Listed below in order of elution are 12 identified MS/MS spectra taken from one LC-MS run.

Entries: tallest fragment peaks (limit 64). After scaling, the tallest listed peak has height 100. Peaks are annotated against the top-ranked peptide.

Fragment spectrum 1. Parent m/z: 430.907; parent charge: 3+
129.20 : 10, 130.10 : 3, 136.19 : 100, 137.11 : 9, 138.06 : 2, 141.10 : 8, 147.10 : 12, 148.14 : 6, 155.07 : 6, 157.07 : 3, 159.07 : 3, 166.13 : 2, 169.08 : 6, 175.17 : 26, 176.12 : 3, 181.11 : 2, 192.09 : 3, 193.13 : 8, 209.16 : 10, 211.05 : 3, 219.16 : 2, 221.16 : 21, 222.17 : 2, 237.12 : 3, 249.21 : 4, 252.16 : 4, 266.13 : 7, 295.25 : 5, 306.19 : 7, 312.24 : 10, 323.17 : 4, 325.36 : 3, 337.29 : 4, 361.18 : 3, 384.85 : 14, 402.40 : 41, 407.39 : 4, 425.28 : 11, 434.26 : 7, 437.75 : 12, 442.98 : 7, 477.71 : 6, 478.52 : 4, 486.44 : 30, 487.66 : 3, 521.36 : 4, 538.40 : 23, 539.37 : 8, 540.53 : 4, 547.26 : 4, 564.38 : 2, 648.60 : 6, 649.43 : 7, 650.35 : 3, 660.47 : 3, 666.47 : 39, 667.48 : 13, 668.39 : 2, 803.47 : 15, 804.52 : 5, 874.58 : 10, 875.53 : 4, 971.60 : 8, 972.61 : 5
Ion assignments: 136.19 imm. Y | 175.17 y1 | 193.13 a2 | 209.16 b4 2+ | 221.16 b2 | 295.25 y2-NH3 | 312.24 y2 | 402.40 y6 2+ | 425.28 y3 | 437.75 y7 2+ | 486.44 y8 2+ | 521.36 y4-NH3 | 538.40 y4 | 539.37 y4 isotope | 564.38 y10 2+ | 649.43 y5-NH3 | 650.35 y5-NH3 isotope | 666.47 y5 | 667.48 y5 isotope | 803.47 y6 | 804.52 y6 isotope | 874.58 y7 | 875.53 y7 isotope | 971.60 y8 | 972.61 y8 isotope
Possible peptides:
1) YGVPAHQLLHR - 99%
Formula: C59H91N19O14
Protein's organism: Mycolicibacterium smegmatis
Neutral mass: 1289.699 Da
Residues the ladder does not order: none

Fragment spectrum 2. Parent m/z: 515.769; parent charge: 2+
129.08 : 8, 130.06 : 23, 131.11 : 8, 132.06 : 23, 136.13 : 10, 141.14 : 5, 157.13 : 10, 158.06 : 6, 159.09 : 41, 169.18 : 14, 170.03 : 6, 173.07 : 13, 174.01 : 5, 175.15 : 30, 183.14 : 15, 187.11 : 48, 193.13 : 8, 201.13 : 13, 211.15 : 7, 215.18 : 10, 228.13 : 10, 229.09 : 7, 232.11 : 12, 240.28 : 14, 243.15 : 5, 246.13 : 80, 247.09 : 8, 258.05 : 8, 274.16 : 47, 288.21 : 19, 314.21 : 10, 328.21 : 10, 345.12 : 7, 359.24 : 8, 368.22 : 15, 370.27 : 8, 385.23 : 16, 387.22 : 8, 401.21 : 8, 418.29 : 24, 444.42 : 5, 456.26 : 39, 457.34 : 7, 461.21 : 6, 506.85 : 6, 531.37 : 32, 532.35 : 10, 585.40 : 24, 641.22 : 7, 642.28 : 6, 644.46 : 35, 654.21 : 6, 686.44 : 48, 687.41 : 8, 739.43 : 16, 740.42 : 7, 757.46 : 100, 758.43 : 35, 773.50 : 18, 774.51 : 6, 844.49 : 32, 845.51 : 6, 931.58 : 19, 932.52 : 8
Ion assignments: 157.13 y1-H2O | 159.09 imm. W | 175.15 y1 | 246.13 a2 | 274.16 b2 | 288.21 y2 | 328.21 b3-NH3 | 345.12 b3 | 368.22 y3-NH3 | 370.27 y7-H2O 2+ | 385.23 y3 | 456.26 y4 | 457.34 y4 isotope | 506.85 p-H2O 2+ | 585.40 y5 | 686.44 y6 | 687.41 y6 isotope | 739.43 y7-H2O | 757.46 y7 | 758.43 y7 isotope
Possible peptides:
1) SWATEAPLR - 99%
Formula: C46H71N13O14
Protein's organism: Mycolicibacterium smegmatis
Neutral mass: 1029.523 Da
Residues the ladder does not order: S1-W2

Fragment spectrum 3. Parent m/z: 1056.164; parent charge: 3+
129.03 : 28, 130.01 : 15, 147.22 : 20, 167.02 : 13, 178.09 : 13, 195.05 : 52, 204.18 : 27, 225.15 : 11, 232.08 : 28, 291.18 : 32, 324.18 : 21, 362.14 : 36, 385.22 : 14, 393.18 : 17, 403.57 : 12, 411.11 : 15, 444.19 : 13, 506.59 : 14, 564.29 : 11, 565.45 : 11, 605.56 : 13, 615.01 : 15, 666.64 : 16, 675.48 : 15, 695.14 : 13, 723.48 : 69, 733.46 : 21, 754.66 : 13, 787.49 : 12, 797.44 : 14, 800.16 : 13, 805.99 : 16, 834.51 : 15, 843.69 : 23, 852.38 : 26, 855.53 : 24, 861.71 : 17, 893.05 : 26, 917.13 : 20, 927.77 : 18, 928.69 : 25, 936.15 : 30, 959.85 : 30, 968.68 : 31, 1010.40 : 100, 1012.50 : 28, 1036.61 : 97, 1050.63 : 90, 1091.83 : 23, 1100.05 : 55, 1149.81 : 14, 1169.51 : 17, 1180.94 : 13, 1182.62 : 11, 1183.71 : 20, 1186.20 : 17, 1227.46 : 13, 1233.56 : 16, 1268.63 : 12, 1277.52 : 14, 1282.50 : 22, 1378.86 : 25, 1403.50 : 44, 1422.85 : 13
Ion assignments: 147.22 y1 | 195.05 b2 | 204.18 y2 | 291.18 y3 | 324.18 b3 | 362.14 y4 | 393.18 b4-H2O | 411.11 b4 | 675.48 y7 | 723.48 y14 2+ | 861.71 b16 2+ | 893.05 b25 3+ | 936.15 b26 3+ | 959.85 b27 3+ | 1100.05 y20 2+ | 1186.20 y22 2+ | 1282.50 b24 2+ | 1378.86 y26 2+ | 1403.50 b26 2+
Possible peptides:
1) GHESGQTVGDHTRPFDDRDELAAALEASGK - 90%
Formula: C131H204N42O50
Protein's organism: Mycolicibacterium smegmatis
Neutral mass: 3165.470 Da
Residues the ladder does not order: G1-H2, G5-V8, G9-D10, H11-D16, D17-A23

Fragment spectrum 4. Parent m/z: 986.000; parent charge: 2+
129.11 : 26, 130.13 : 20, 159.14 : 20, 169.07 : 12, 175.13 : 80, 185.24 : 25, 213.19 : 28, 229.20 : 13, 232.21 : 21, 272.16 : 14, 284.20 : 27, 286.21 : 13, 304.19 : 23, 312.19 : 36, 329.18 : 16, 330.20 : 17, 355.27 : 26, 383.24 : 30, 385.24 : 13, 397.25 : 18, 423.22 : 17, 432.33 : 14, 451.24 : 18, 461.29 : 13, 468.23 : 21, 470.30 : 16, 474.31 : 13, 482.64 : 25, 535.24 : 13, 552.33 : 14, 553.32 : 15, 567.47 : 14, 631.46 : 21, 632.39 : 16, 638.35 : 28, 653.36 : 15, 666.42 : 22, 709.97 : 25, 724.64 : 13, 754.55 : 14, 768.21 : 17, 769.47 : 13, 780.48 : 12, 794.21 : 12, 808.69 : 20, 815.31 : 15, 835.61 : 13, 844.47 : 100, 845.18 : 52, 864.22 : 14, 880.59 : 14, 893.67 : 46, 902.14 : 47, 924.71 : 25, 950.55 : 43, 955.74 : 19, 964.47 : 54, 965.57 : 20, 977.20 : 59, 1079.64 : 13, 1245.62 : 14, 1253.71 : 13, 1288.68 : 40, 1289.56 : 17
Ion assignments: 169.07 b2 | 175.13 y1 | 284.20 b3 | 304.19 y2-H2O | 355.27 a4 | 383.24 b4 | 423.22 y3 | 468.23 a5 | 535.24 y4-NH3 or b6-H2O | 552.33 y4 | 553.32 b6 | 638.35 a7 | 653.36 y10 2+ | 666.42 b7 | 709.97 y11 2+ | 844.47 y14 2+ | 902.14 y15 2+ | 950.55 y16 2+ | 964.47 y7 | 965.57 y7 isotope | 977.20 p-H2O 2+ | 1079.64 y8 | 1245.62 b12-H2O | 1288.68 y10-NH3 | 1289.56 y10-NH3 isotope
Possible peptides:
1) APDVLGLPEDQQRETFR - 99%
Formula: C85H135N25O29
Protein's organism: Mycolicibacterium smegmatis
Neutral mass: 1969.985 Da
Residues the ladder does not order: L5-G6, P8-E9, Q11-R13, T15-F16

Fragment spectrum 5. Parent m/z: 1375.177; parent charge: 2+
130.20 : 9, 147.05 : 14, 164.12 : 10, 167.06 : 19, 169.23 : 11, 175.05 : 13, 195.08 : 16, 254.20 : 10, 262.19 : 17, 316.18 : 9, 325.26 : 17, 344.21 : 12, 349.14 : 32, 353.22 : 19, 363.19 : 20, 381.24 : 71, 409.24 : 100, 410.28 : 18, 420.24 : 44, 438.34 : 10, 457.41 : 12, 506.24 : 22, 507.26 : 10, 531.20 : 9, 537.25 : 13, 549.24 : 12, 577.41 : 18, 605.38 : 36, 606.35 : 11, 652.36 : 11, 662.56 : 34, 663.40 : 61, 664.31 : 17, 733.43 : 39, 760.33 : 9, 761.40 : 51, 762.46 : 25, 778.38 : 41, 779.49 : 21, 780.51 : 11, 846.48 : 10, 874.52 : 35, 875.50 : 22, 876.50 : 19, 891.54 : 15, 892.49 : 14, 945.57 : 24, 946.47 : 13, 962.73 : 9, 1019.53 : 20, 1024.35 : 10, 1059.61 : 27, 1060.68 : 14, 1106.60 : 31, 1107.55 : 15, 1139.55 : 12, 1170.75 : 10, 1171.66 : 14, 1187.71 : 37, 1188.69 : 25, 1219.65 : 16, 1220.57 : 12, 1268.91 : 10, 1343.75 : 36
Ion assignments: 130.20 y1-NH3 | 147.05 y1 | 254.20 b3-H2O | 262.19 y2 | 349.14 y3 | 381.24 a4 | 409.24 b4 | 410.28 b4 isotope | 420.24 y4 | 506.24 b5 | 549.24 y5 | 577.41 a6 | 605.38 b6 | 606.35 b6 isotope | 662.56 b7 | 663.40 y6 | 664.31 y6 isotope | 733.43 y14 2+ or a8 | 760.33 y7-H2O | 761.40 b8 | 762.46 b8 isotope | 778.38 y7 | 779.49 y7 isotope | 874.52 b9 | 875.50 b9 isotope | 891.54 y8 | 945.57 b10 | 946.47 b10 isotope | 1019.53 y10 | 1059.61 b11 | 1060.68 b11 isotope | 1106.60 y11 | 1107.55 y11 isotope | 1187.71 b12 | 1188.69 b12 isotope | 1219.65 y12 | 1220.57 y12 isotope
Possible peptides:
1) VDGHPVGVIANQPM[Oxidation]VLSGAIDNEASDK - 99%
Formula: C116H189N33O42S
Protein's organism: Mycolicibacterium smegmatis
Neutral mass: 2748.339 Da
Residues the ladder does not order: V1-H4, P13-V15, G18-A19

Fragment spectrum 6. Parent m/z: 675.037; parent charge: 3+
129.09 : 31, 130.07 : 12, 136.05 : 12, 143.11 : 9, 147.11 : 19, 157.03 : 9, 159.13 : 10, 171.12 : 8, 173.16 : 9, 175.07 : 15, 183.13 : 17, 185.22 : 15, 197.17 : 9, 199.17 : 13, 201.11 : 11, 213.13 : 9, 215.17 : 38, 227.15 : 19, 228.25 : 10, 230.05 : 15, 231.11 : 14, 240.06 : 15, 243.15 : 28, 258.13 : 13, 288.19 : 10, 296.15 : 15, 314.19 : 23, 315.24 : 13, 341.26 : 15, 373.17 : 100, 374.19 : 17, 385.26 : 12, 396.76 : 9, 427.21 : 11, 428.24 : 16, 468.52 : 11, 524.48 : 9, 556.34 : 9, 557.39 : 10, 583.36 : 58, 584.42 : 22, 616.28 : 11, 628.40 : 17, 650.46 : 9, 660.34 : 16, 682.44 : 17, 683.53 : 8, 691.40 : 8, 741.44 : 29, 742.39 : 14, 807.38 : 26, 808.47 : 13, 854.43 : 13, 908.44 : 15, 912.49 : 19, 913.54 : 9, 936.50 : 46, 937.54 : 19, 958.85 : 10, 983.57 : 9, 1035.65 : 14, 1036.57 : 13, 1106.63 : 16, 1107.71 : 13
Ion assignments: 129.09 y1-H2O | 147.11 y1 | 227.15 b2-NH3 | 258.13 y2-H2O | 373.17 y3 | 374.19 y3 isotope | 428.24 b4 | 556.34 b10 2+ | 557.39 b5 | 583.36 y5 | 584.42 y5 isotope | 628.40 b6 | 682.44 y6 | 683.53 y6 isotope | 741.44 b7 | 742.39 b7 isotope | 854.43 b8 | 912.49 y8 | 913.54 y8 isotope | 983.57 b9
Possible peptides:
1) DKAIEALLEQTEVPLPEK - 99%
Formula: C90H151N21O31
Protein's organism: Mycolicibacterium smegmatis
Neutral mass: 2022.089 Da
Residues the ladder does not order: D1-I4, T11-E12, P14-L15, P16-E17

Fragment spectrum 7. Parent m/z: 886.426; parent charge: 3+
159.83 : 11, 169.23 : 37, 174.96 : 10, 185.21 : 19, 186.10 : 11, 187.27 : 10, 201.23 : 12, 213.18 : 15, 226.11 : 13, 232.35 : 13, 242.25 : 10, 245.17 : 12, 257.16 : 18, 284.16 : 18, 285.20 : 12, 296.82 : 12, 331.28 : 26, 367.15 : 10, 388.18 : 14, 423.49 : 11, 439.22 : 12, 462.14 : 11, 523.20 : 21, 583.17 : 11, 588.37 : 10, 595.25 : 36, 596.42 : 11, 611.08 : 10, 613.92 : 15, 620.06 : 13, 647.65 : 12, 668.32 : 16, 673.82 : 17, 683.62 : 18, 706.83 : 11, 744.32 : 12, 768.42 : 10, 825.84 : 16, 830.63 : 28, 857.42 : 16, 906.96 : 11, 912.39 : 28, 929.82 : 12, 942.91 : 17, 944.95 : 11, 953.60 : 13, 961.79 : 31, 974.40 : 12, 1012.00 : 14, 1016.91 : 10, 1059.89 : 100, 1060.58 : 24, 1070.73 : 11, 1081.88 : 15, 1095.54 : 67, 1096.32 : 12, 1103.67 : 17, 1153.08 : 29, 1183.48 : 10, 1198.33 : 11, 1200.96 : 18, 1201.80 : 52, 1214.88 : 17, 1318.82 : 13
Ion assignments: 174.96 y1 | 232.35 y2 | 257.16 b3 | 523.20 b6-NH3 | 595.25 y5 | 596.42 y5 isotope | 706.83 y18 3+ | 830.63 y14 2+ | 857.42 y7 | 912.39 y15 2+ | 961.79 y16 2+ | 974.40 b18 2+ | 1059.89 y18 2+ | 1200.96 y21 2+
Possible peptides:
1) AANPDAPVVYTGPLDRYFDYAEGR - 90%
Formula: C120H173N31O38
Protein's organism: Mycolicibacterium smegmatis
Neutral mass: 2656.256 Da
Residues the ladder does not order: A1-N3, P4-A6, P7-V8, T11-Y17, Y20-E22

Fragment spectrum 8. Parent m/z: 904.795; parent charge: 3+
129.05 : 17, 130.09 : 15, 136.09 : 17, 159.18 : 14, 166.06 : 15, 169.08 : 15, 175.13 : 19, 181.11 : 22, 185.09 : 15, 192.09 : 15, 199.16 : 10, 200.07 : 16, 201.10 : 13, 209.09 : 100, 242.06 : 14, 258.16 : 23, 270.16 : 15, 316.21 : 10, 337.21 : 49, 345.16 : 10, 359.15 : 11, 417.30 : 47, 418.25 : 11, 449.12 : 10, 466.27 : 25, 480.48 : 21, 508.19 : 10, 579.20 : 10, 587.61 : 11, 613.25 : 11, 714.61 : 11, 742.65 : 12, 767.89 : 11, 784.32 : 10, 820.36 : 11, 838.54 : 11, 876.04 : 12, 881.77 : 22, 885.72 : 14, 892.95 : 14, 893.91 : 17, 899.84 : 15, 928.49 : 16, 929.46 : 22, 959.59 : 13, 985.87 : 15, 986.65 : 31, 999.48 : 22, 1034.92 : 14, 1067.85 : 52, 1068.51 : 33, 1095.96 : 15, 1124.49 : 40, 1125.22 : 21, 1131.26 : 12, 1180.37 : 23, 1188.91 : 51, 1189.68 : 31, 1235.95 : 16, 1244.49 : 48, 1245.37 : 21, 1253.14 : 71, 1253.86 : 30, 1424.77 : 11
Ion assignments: 136.09 imm. Y | 169.08 b3 2+ | 175.13 y1 | 181.11 a2 | 209.09 b2 | 337.21 b3 | 417.30 y4 | 418.25 y4 isotope | 449.12 b4-NH3 | 466.27 b4 | 480.48 y9 2+ | 579.20 b5 | 885.72 y16 2+ | 929.46 y17 2+ | 959.59 y9 | 1067.85 y19 2+ | 1124.49 y20 2+ | 1188.91 y21 2+ | 1253.14 y22 2+
Possible peptides:
1) AHQEIYNSLLQVLEDGRLTDGQGR - 90%
Formula: C115H186N36O40
Protein's organism: Mycolicibacterium smegmatis
Neutral mass: 2711.363 Da
Residues the ladder does not order: A1-H2, Y6-N7, L9-D15, G16-D20, G21-G23

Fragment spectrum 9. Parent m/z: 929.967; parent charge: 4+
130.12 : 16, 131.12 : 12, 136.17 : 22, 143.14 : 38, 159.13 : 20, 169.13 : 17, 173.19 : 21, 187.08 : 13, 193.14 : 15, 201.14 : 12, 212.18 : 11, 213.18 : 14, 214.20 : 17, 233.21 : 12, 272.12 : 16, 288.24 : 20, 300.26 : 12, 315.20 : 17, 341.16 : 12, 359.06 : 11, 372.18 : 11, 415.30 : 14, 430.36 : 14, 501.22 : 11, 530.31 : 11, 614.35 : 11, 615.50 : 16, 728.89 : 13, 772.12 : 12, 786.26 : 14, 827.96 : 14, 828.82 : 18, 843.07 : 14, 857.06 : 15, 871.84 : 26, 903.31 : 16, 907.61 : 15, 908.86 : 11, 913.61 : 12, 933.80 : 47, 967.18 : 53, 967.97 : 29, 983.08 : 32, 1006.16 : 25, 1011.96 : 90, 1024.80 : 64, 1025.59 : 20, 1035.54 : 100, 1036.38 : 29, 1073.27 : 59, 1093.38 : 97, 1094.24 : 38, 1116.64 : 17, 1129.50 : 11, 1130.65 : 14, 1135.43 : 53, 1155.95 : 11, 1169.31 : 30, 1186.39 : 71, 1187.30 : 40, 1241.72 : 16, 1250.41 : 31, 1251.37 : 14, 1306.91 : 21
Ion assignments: 136.17 imm. Y | 143.14 b2 | 159.13 imm. W | 214.20 b3 | 272.12 y2 | 315.20 b4 | 372.18 b5 | 430.36 y7 2+ | 501.22 b6 | 530.31 y9 2+ | 614.35 b7 | 615.50 y11 2+ | 857.06 y16 2+ | 871.84 y23 3+ | 933.80 y25 3+ | 967.18 y18 2+ | 1011.96 y27 3+ | 1024.80 y19 2+ | 1035.54 y28 3+ | 1073.27 y29 3+ | 1093.38 y20 2+ | 1130.65 y10 | 1186.39 y21 2+ | 1250.41 y22 2+ | 1306.91 y23 2+
Possible peptides:
1) AAATGELASFGELQWHDGYAVTIVVAAENYPGRPR - 99%
Formula: C167H250N46O51
Protein's organism: Mycolicibacterium smegmatis
Neutral mass: 3715.839 Da
Residues the ladder does not order: S9-F10, G11-E12, G18-Y19, A20-V24, A27-E28, N29-R33, P34-R35

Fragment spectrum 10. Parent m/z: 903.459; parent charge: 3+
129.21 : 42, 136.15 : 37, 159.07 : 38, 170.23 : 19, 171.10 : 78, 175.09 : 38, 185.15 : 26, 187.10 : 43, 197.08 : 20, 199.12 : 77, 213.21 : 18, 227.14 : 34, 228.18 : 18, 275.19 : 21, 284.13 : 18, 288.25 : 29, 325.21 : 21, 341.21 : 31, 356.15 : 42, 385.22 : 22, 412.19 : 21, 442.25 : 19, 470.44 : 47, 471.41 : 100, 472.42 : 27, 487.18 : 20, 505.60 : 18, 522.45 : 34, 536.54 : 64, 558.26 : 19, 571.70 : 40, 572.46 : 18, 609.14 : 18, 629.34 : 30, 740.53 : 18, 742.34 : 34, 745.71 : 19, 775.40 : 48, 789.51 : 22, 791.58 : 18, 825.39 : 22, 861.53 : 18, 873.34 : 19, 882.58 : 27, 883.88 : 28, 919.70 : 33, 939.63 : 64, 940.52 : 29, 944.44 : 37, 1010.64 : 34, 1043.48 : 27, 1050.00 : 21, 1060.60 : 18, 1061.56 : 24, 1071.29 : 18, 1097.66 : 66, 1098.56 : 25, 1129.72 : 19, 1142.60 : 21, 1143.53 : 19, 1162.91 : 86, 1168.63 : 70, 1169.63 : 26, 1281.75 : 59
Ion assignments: 129.21 y1-H2O | 159.07 a2 | 187.10 b2 | 275.19 y2 | 284.13 b3 | 385.22 b4 | 470.44 y10 2+ | 471.41 y4 | 472.42 y4 isotope | 882.58 y9 | 919.70 y20 2+ | 939.63 y10 | 940.52 y10 isotope | 1010.64 y11 | 1050.00 y22 2+ | 1097.66 y12 | 1098.56 y12 isotope | 1162.91 y24 2+ | 1168.63 y13 | 1169.63 y13 isotope | 1281.75 y14 or b27 2+
Possible peptides:
1) GEPTPEEMAALMAVLASAGGGPAEPVKK - 99%
Formula: C117H194N30O39S2
Protein's organism: Mycolicibacterium smegmatis
Neutral mass: 2707.355 Da
Residues the ladder does not order: G1-E2, P5-E6, E7-M8, A9-L15, G20-E24, P25-V26

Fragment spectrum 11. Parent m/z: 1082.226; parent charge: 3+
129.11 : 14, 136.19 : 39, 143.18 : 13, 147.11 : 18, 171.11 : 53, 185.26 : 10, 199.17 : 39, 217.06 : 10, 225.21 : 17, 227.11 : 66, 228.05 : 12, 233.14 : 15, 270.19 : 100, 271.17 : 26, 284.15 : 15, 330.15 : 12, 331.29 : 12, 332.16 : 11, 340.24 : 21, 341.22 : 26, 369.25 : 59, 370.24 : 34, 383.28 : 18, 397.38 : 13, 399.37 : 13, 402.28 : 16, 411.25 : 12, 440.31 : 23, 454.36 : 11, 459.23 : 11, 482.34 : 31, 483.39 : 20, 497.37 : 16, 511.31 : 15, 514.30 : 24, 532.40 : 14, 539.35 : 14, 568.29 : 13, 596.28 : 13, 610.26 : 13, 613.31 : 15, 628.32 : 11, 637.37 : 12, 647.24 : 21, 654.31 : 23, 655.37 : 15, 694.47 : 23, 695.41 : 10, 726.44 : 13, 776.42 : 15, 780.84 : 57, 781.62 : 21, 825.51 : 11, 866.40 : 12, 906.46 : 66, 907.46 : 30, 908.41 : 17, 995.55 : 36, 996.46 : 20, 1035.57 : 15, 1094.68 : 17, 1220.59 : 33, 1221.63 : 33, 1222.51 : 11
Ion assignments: 129.11 y1-H2O | 136.19 imm. Y | 143.18 a2 | 147.11 y1 | 171.11 b2 | 270.19 b3 | 331.29 y3 | 341.22 a4 | 369.25 b4 | 402.28 y4 | 482.34 b5 | 514.30 y5-NH3 | 539.35 b6 | 694.47 y6 | 695.41 y6 isotope | 780.84 y14 2+ | 906.46 y8 | 907.46 y8 isotope | 995.55 b11 | 996.46 b11 isotope | 1035.57 y9 | 1094.68 b12 | 1220.59 y11
Possible peptides:
1) AVVVIGADGNVVYSELVPEIGQEPDYEAALK - 99%
Formula: C146H230N34O49
Protein's organism: Mycolicibacterium smegmatis
Neutral mass: 3243.656 Da
Residues the ladder does not order: A1-V2, A7-V11, Y13-V17, P18-I20, G21-Q22, P24-D25, Y26-E27, A29-L30

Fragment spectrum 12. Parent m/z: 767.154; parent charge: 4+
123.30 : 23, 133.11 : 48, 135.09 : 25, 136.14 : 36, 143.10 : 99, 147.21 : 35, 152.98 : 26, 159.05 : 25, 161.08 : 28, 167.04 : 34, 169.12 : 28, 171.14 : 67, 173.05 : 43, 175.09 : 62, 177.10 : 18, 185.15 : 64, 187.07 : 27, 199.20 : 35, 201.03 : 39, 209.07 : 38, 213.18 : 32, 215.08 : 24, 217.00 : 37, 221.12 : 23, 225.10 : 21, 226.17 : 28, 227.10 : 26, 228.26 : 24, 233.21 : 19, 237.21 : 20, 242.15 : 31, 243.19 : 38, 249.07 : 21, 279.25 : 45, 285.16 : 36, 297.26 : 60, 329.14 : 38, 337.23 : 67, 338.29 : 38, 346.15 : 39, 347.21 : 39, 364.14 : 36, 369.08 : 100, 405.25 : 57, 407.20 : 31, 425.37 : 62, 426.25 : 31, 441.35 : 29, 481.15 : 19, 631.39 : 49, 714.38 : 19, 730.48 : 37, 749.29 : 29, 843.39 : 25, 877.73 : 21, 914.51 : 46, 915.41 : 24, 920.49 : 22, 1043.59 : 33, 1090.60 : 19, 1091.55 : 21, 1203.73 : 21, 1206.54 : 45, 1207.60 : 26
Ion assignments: 136.14 imm. Y | 143.10 a2 | 152.98 b2-H2O | 171.14 b2 | 175.09 y1 | 185.15 y3 2+ | 242.15 b3 | 369.08 y3 | 631.39 y5 | 730.48 y6 | 843.39 y7 | 914.51 y8 | 915.41 y8 isotope | 1043.59 y9 | 1090.60 b11 | 1203.73 b12 | 1206.54 y10 | 1207.60 y10 isotope
Possible peptides:
1) AVAALAVEHDLLVITDEVYEALVFDGHR - 90%
Formula: C139H217N35O43
Protein's organism: Mycolicibacterium smegmatis
Neutral mass: 3064.587 Da
Residues the ladder does not order: A1-V2, A4-L11, V13-V18, F24-D25, G26-H27

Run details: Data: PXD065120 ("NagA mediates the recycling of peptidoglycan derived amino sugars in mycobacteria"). The sample material stems from Mycolicibacterium smegmatis. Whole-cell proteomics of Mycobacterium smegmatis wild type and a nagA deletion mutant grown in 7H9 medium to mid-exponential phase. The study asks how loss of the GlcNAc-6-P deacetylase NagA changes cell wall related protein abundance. Sample details: material: whole cells; medium: Middlebrook 7H9; time: mid-exponential phase (OD600 0.8); genotype: wild type. Enzymatic digestion was performed using trypsin. MS/MS acquired on Orbitrap Fusion. Expect fragment mass errors of up to 0.5 m/z.